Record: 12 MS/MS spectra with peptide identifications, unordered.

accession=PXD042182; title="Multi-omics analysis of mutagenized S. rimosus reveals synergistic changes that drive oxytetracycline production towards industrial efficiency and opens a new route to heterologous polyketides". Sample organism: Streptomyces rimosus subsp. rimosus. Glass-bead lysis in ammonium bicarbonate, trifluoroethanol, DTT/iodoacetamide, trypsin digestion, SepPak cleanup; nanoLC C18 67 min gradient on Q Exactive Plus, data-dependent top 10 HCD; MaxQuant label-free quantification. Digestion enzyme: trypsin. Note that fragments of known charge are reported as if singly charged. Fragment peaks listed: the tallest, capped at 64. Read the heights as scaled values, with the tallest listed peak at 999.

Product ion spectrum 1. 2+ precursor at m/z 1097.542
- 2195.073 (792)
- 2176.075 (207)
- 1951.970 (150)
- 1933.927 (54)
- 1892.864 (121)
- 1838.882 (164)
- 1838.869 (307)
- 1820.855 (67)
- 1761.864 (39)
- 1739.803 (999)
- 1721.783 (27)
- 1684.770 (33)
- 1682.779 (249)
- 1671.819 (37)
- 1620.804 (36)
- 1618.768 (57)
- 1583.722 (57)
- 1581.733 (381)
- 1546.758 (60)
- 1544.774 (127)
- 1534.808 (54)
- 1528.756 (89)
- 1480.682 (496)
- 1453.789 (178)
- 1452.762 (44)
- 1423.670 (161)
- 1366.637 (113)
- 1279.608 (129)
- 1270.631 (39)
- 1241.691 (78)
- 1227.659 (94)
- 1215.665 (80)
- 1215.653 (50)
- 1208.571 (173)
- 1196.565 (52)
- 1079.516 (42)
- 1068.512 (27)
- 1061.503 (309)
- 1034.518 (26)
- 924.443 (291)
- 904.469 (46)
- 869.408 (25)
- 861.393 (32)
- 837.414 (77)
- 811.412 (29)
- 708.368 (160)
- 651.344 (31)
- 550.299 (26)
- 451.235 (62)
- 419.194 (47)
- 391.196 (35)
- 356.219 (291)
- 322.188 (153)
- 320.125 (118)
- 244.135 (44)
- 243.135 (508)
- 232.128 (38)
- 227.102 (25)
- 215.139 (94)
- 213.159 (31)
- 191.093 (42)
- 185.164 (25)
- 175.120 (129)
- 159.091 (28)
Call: LEIVGTTGGSAFHSEGTVEFR
Estimated probability: 99%
Other contenders: none close
Modifications: none
Theoretical neutral mass: 2193.0702 Da
Matched intensity: 64%
Bond coverage: 19 of 20
Measured neutral mass: 2193.069 Da
Labelled peaks: 1739.803 = y17, 243.135 = b2, 1480.682 = y14, 1581.733 = y15, 1061.503 = y9, 1838.869 = y18, 356.219 = b3, 924.443 = y8, 1682.779 = y16, 1208.571 = y10, 1423.670 = y13, 708.368 = y6, 322.188 = y2, 1951.970 = y19, 1279.608 = y11, 175.120 = y1, 1366.637 = y12, 215.139 = a2, 837.414 = y7, 1820.855 = y18-H2O, 451.235 = y3, 1933.927 = y19-H2O, 861.393 = y17-H2O++, 213.159 = int. IV, 651.344 = y5, 1721.783 = y17-H2O, 550.299 = y4, 185.164 = int. IV-CO

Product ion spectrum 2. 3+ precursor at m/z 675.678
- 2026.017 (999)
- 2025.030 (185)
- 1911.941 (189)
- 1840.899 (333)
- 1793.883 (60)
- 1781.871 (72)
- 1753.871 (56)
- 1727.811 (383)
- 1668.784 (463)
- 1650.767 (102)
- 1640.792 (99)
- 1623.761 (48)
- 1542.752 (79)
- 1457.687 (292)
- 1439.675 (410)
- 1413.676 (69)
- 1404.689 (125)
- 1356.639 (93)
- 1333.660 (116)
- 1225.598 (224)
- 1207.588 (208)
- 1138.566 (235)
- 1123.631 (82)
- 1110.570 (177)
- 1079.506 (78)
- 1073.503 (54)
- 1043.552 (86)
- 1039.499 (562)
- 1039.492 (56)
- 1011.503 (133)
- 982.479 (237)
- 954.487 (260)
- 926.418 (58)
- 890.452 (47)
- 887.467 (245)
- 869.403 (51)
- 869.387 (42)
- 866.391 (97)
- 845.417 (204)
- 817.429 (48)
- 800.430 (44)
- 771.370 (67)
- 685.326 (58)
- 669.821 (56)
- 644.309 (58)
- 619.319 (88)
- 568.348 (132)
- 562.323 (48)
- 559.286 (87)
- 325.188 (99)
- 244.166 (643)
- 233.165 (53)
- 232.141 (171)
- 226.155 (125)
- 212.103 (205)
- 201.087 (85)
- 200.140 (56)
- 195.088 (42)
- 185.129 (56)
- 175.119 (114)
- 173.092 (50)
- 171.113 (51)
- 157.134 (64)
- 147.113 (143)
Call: LGYERPEHGVSMTPNIPK
Estimated probability: 99%
Other contenders: none close
Modifications: none
Theoretical neutral mass: 2024.0149 Da
Matched intensity: 62%
Bond coverage: 13 of 17
Measured neutral mass: 2024.012 Da
Labelled peaks: 244.166 = y2, 1039.499 = b9, 1668.784 = b15, 1439.675 = b13-H2O, 1457.687 = b13, 954.487 = a8, 887.467 = y8, 982.479 = b8, 1138.566 = b10, 1225.598 = b11, 1207.588 = b11-H2O, 212.103 = int. PN, 845.417 = b7, 1911.941 = y17, 2025.030 = prec, 1110.570 = a10, 147.113 = y1, 1011.503 = a9, 568.348 = y5, 226.155 = y2-H2O, 1650.767 = b15-H2O, 325.188 = int. PNI, 1640.792 = a15, 1356.639 = b12, 619.319 = b5, 1043.552 = y10, 1781.871 = b16, 1753.871 = a16, 669.821 = b12-H2O++, 171.113 = b2, 800.430 = y7, 195.088 = int. HG

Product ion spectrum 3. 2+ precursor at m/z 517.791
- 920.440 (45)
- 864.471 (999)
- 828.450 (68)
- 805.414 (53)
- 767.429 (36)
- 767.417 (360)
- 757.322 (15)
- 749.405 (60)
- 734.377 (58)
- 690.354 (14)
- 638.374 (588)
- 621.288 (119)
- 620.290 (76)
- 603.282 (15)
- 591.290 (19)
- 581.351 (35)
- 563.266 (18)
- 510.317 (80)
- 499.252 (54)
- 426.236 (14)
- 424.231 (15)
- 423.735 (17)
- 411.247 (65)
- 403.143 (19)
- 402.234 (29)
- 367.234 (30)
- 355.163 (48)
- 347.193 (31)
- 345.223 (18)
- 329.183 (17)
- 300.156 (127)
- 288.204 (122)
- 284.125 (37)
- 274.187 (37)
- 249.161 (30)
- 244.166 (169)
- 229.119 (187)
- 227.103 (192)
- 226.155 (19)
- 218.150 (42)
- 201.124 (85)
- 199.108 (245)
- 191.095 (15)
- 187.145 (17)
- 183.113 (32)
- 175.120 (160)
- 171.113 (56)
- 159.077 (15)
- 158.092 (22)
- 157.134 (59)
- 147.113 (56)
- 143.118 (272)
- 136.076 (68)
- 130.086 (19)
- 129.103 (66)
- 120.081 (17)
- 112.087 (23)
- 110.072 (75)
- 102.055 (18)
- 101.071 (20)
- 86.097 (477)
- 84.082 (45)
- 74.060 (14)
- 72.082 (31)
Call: GLPEGAVHVR
Estimated probability: 99%
Other contenders: none close
Modifications: none
Theoretical neutral mass: 1033.5669 Da
Matched intensity: 67%
Bond coverage: 8 of 9
Measured neutral mass: 1033.567 Da
Labelled peaks: 864.471 = y8, 638.374 = y6, 86.097 = imm L/I, 767.417 = y7, 143.118 = a2, 199.108 = int. PE-CO, 227.103 = int. PE, 175.120 = y1, 510.317 = y4, 110.072 = imm H, 411.247 = y3, 749.405 = y7-H2O, 171.113 = b2, 355.163 = int. PEGA, 274.187 = y2, 284.125 = int. PEG, 581.351 = y5, 72.082 = imm V, 112.087 = imm R-NH3, 158.092 = y1-NH3, 591.290 = int. PEGAVH, 102.055 = imm E, 423.735 = y8-H2O++

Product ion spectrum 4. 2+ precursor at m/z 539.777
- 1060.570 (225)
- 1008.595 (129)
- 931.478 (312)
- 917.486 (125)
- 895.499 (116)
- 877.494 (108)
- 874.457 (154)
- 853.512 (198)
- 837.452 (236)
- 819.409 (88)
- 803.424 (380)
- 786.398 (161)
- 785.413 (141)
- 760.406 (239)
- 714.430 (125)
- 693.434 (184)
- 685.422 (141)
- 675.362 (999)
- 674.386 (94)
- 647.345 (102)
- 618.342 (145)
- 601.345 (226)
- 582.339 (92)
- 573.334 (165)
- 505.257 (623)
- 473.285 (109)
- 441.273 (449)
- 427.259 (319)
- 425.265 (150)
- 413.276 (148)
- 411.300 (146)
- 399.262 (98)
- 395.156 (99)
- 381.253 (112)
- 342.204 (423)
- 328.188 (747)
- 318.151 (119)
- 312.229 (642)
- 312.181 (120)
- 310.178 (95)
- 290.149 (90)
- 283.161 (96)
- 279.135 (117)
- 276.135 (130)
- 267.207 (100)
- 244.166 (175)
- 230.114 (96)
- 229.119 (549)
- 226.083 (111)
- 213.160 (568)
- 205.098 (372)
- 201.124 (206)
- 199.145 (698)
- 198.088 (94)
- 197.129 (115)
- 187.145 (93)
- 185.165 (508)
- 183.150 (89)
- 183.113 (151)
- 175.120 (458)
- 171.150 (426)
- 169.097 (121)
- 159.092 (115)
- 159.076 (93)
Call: FGAQGIGLC(+57.02)R
Estimated probability: 99%
Other contenders: none close
Modifications: carbamidomethylation on C9
Theoretical neutral mass: 1077.5389 Da
Matched intensity: 25%
Bond coverage: 7 of 9
Measured neutral mass: 1077.539 Da
Labelled peaks: 675.362 = y6, 505.257 = y4, 175.120 = y1, 803.424 = y7, 205.098 = b2, 931.478 = y9, 786.398 = y7-NH3, 874.457 = y8, 618.342 = y5, 276.135 = b3

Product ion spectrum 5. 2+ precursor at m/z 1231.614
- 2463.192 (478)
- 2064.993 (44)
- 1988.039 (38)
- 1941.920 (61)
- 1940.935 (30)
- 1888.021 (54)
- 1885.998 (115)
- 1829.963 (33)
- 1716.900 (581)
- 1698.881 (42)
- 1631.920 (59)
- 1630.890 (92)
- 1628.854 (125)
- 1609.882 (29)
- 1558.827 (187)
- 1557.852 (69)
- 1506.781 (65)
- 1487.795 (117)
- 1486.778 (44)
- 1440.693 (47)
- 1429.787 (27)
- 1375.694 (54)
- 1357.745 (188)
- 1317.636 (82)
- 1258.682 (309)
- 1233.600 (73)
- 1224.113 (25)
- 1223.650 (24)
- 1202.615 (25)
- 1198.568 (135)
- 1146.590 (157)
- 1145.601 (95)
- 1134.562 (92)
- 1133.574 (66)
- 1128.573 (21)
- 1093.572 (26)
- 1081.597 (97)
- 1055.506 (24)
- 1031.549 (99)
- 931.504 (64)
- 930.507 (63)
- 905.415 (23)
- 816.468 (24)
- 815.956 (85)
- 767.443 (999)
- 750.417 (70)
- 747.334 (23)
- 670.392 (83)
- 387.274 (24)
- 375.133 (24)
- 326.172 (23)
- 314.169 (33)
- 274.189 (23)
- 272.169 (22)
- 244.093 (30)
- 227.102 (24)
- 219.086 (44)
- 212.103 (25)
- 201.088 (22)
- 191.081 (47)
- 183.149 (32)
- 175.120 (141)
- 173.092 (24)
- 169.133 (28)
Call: MDQTTGISAAEVLNTYPPGELVR
Estimated probability: 99%
Other contenders: none close
Modifications: none
Theoretical neutral mass: 2461.2159 Da
Matched intensity: 47%
Bond coverage: 16 of 22
Measured neutral mass: 2461.213 Da
Labelled peaks: 767.443 = y7, 1258.682 = y11, 1357.745 = y12, 175.120 = y1, 1628.854 = y15, 1885.998 = y18, 1031.549 = y9, 1145.601 = y10, 670.392 = y6, 1317.636 = b13, 750.417 = y7-NH3, 1557.852 = y14, 931.504 = y8 M+1, 930.507 = y8, 1486.778 = y13, 1698.881 = y16-NH3, 244.093 = int. DQ, 375.133 = b3, 173.092 = int. AE-CO, 387.274 = y3, 274.189 = y2, 747.334 = b7, 905.415 = b9, 201.088 = int. AE, 1128.573 = y10-NH3

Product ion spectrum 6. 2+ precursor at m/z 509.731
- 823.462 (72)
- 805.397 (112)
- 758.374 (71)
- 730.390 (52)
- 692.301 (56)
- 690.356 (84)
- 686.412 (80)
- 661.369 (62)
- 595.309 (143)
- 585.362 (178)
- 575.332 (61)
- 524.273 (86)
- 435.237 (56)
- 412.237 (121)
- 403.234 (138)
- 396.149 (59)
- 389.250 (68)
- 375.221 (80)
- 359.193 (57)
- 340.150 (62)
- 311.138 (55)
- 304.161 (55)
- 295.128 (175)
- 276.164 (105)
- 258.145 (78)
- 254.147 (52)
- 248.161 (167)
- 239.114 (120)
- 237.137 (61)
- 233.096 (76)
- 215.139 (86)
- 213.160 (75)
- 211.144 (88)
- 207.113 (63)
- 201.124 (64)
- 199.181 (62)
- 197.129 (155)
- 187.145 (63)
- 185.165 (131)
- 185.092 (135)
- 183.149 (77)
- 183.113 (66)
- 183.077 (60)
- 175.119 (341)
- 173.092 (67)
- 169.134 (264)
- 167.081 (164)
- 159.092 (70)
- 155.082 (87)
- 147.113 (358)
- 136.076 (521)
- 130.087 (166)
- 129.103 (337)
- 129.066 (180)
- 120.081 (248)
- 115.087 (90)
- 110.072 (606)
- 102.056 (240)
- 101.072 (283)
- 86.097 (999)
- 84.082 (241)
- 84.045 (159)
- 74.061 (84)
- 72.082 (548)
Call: EMYAFETK
Estimated probability: 98%
Other contenders: none close
Modifications: none
Theoretical neutral mass: 1017.4477 Da
Matched intensity: 30%
Bond coverage: 5 of 7
Measured neutral mass: 1017.447 Da
Labelled peaks: 136.076 = imm Y, 147.113 = y1, 129.103 = y1-H2O, 120.081 = imm F, 84.082 = imm K-NH3, 102.056 = a1, 248.161 = y2, 130.087 = y1-NH3, 84.045 = imm E-H2O, 595.309 = y5, 524.273 = y4, 74.061 = imm T, 233.096 = a2, 758.374 = y6, 359.193 = y3-H2O

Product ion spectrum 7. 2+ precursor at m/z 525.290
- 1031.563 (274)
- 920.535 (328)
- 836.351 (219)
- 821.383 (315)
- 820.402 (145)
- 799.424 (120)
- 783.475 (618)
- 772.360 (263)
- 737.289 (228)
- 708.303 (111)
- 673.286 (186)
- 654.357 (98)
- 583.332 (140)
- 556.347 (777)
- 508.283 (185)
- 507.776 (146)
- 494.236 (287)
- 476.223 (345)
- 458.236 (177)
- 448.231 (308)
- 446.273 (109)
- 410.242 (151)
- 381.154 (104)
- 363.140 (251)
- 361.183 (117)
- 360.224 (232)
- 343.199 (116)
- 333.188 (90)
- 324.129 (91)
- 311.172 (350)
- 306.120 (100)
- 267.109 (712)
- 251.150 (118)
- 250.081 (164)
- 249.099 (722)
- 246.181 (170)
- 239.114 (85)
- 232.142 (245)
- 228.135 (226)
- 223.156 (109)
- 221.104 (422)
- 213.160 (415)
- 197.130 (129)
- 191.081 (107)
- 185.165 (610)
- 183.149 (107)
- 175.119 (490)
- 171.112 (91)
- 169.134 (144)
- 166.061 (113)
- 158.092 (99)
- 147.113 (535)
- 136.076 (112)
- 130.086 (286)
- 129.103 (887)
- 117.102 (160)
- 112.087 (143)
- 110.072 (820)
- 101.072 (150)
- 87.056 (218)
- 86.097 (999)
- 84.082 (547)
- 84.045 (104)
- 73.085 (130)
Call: EHGGIPVNVK
Estimated probability: 99%
Other contenders: none close
Modifications: none
Theoretical neutral mass: 1048.5665 Da
Matched intensity: 60%
Bond coverage: 8 of 9
Measured neutral mass: 1048.565 Da
Labelled peaks: 86.097 = imm L/I, 129.103 = y1-H2O, 110.072 = imm H, 556.347 = y5, 249.099 = b2-H2O, 267.109 = b2, 783.475 = y8, 84.082 = imm K-NH3, 147.113 = y1, 311.172 = int. PVN, 476.223 = b5-H2O, 920.535 = y9, 494.236 = b5, 130.086 = y1-NH3, 363.140 = b4-H2O, 360.224 = y3, 228.135 = int. GGI, 87.056 = imm N, 246.181 = y2, 410.242 = int. PVNV, 169.134 = int. PV-CO, 197.130 = int. PV, 343.199 = y3-NH3, 381.154 = b4, 84.045 = imm E-H2O, 306.120 = b3-H2O, 171.112 = int. GI, 324.129 = b3, 239.114 = a2

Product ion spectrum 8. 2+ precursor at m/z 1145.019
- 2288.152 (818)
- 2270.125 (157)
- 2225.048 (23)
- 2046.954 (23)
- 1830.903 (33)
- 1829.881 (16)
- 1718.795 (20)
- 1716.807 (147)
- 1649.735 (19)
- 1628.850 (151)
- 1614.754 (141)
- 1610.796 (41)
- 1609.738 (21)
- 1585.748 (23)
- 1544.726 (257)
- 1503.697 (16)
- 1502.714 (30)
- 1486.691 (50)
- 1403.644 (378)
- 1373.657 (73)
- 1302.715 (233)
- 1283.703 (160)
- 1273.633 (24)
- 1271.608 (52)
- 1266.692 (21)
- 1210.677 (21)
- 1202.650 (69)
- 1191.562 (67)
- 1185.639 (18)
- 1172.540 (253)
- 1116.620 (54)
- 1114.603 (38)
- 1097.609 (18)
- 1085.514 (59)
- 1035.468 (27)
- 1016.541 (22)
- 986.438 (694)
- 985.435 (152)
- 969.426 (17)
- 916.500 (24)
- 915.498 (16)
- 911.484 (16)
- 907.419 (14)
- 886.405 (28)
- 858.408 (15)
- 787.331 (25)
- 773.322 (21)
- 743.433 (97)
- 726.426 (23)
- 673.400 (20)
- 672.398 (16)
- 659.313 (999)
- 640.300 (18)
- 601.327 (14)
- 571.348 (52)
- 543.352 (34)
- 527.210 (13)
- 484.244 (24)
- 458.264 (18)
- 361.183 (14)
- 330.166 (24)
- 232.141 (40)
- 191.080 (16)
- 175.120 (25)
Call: LPDDAQM(+15.99)VPDGVQQESAETSR
Estimated probability: 90%
Other contenders: none close
Modifications: oxidation on M7
Theoretical neutral mass: 2288.0227 Da
Matched intensity: 11%
Bond coverage: 7 of 20
Measured neutral mass: 2288.023 Da
Labelled peaks: 1403.644 = y13, 1191.562 = y11, 1502.714 = y14, 886.405 = b8, 1035.468 = y9, 175.120 = y1, 787.331 = b7, 1585.748 = y15-CH4SO, 1649.735 = y15, 640.300 = b6, 858.408 = a8, 907.419 = y8

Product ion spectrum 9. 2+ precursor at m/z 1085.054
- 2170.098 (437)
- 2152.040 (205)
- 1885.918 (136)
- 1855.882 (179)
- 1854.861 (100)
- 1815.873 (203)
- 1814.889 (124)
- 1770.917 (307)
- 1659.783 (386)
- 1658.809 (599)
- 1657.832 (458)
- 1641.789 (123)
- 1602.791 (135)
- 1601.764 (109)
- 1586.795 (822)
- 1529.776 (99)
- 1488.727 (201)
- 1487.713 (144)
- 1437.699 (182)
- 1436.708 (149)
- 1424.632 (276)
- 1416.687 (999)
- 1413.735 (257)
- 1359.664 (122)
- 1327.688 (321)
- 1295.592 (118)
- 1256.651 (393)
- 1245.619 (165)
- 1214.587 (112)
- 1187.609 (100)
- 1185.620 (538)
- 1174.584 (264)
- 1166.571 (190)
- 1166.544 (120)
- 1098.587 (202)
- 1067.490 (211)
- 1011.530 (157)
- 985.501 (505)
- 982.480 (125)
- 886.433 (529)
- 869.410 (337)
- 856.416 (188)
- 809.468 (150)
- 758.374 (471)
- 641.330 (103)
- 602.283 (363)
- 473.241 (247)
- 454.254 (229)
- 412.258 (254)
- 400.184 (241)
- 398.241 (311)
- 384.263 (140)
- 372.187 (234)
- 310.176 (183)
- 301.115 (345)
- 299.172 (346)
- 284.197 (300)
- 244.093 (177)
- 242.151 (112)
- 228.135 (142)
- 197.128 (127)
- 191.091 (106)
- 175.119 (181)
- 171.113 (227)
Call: VAIAGVGNC(+57.02)AASLVQGVEYYK
Estimated probability: 99%
Other contenders: none close
Modifications: carbamidomethylation on C9
Theoretical neutral mass: 2168.0936 Da
Matched intensity: 39%
Bond coverage: 16 of 20
Measured neutral mass: 2168.093 Da
Labelled peaks: 1185.620 = y10, 886.433 = y7, 985.501 = y8, 758.374 = y6, 1256.651 = y11, 602.283 = y4, 869.410 = y7-NH3, 1327.688 = y12, 398.241 = int. LVQG, 284.197 = b3, 412.258 = b5, 473.241 = y3, 171.113 = b2, 1098.587 = y9, 1488.727 = y13 M+1, 310.176 = y2, 1487.713 = y13, 228.135 = int. AGV, 384.263 = a5, 1885.918 = y18, 1814.889 = y17, 242.151 = int. IAG, 1601.764 = y14

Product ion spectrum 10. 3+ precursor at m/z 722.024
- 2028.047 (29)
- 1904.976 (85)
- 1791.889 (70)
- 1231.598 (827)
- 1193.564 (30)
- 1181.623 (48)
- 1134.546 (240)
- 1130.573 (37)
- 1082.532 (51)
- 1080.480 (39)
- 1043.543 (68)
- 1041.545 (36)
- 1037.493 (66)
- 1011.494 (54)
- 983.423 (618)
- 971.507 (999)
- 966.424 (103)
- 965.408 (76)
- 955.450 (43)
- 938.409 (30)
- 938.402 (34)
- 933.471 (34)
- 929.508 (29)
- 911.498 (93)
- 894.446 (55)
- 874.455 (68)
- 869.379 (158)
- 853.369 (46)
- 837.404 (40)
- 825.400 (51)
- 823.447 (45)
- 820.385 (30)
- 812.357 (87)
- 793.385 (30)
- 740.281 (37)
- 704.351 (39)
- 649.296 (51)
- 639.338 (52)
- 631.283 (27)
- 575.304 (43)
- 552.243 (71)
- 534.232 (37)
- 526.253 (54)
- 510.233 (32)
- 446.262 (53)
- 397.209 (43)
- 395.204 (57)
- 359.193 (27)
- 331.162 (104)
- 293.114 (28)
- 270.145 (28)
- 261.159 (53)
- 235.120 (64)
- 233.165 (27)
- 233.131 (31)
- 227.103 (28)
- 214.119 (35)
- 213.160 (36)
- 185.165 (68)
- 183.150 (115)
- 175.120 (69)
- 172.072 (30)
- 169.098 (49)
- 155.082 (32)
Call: HPTESPYGNPIPGLEELGEK
Estimated probability: 99%
Other contenders: none close
Modifications: none
Theoretical neutral mass: 2163.0484 Da
Matched intensity: 47%
Bond coverage: 12 of 19
Measured neutral mass: 2163.050 Da
Labelled peaks: 971.507 = y9, 983.423 = b9, 869.379 = b8, 812.357 = b7, 965.408 = b9-H2O, 552.243 = b5, 874.455 = y8, 235.120 = b2, 526.253 = int. PGLEE, 446.262 = y4, 639.338 = y12-H2O++, 649.296 = b6, 1082.532 = prec++, 397.209 = int. PGLE, 575.304 = y5, 704.351 = y6, 1080.480 = b10, 534.232 = b5-H2O, 155.082 = int. PG, 1193.564 = b11, 172.072 = int. GN, 631.283 = b6-H2O

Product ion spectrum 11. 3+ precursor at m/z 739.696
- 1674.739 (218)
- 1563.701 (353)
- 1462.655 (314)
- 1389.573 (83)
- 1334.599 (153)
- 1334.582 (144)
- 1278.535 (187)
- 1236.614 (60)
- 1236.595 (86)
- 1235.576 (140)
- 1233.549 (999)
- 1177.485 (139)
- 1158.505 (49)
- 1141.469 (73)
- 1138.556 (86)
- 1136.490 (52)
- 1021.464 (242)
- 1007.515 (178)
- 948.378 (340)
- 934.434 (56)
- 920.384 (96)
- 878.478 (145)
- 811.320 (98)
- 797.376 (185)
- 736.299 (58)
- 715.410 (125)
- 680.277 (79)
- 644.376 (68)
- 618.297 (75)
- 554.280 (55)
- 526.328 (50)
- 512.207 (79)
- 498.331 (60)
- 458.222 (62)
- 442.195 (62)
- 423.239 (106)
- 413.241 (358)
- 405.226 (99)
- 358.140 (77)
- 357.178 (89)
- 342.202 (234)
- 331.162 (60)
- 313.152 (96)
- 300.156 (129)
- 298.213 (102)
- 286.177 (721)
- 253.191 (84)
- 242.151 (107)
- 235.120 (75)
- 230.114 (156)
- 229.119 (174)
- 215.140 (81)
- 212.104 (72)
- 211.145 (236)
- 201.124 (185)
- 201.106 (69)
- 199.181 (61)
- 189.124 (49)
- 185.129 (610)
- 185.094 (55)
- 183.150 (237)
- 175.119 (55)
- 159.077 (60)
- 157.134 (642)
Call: ALLDLQTGATPDSHGWMHPLG
Estimated probability: 99%
Other contenders: none close
Modifications: none
Theoretical neutral mass: 2216.0684 Da
Matched intensity: 71%
Bond coverage: 16 of 20
Measured neutral mass: 2216.066 Da
Labelled peaks: 1233.549 = y11, 286.177 = y3, 157.134 = a2, 185.129 = b2, 413.241 = b4, 1563.701 = y15, 1462.655 = y14, 1021.464 = y9, 183.150 = int. PL-CO, 211.145 = int. PL, 342.202 = int. LLD, 1674.739 = y16-NH3, 201.124 = int. LD-CO, 797.376 = y7, 229.119 = int. LD, 230.114 = int. QT, 1334.599 = y12, 242.151 = int. LQ, 423.239 = y4, 298.213 = b3, 405.226 = y4-H2O, 357.178 = int. DLQ, 680.277 = int. PDSHGW, 512.207 = int. HGWM, 235.120 = int. HP, 212.104 = int. QT-H2O, 458.222 = int. DLQT, 498.331 = a5, 331.162 = int. TGAT, 159.077 = int. TG, 934.434 = y8, 554.280 = y5, 1136.490 = y10, 526.328 = b5, 189.124 = y2

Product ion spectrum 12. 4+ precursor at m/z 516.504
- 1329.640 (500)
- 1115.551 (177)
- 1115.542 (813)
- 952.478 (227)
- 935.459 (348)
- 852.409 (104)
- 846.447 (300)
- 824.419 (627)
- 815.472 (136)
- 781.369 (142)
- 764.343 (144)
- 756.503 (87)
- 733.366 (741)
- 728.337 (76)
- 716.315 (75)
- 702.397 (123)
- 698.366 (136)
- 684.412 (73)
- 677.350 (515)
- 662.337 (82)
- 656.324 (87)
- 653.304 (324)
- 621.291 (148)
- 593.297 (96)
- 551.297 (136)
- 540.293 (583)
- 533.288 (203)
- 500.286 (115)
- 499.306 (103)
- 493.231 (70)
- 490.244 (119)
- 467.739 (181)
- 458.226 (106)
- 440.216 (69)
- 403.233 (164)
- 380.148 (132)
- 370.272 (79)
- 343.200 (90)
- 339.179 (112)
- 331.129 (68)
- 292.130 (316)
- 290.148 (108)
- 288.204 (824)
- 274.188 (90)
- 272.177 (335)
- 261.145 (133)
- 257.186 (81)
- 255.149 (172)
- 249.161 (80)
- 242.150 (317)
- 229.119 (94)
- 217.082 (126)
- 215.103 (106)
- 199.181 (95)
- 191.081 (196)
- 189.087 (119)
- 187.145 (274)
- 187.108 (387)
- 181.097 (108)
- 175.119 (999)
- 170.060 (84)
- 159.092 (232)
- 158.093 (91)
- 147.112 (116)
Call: LQTDYIDVYQFHHIDR
Estimated probability: 99%
Other contenders: none close
Modifications: none
Theoretical neutral mass: 2061.9908 Da
Matched intensity: 54%
Bond coverage: 13 of 15
Measured neutral mass: 2061.987 Da
Labelled peaks: 175.119 = y1, 1115.542 = y8, 824.419 = y6, 540.293 = y4, 677.350 = y5, 1329.640 = y10, 187.108 = int. DV-CO, 935.459 = y7-NH3, 242.150 = b2, 292.130 = int. YQ, 952.478 = y7, 467.739 = y7-H2O++, 403.233 = y3, 621.291 = b5, 380.148 = int. TDY, 217.082 = int. TD, 189.087 = int. TD-CO, 339.179 = y5++, 290.148 = y2, 215.103 = int. DV, 458.226 = b4, 593.297 = a5, 229.119 = int. ID, 158.093 = y1-NH3, 343.200 = b3, 656.324 = y10-H2O++, 493.231 = int. TDYI, 440.216 = b4-H2O